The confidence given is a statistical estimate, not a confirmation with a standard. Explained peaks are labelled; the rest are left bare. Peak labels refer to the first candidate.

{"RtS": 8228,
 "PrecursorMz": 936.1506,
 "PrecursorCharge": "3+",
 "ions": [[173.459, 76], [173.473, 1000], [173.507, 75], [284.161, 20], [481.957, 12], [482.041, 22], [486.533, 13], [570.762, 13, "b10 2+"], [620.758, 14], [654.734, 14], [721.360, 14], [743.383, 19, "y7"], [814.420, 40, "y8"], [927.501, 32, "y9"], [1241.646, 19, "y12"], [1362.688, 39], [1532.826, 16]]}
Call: EEADKAFTTFLLQANSIIAATQNGPR (60%)

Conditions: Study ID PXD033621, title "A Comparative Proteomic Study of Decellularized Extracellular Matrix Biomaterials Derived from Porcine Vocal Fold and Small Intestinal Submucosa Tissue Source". Material from Sus scrofa was analysed. Conditions of this sample: material: vocal fold; treatment: decellularized. Digest: trypsin. Source instrument: Orbitrap Fusion.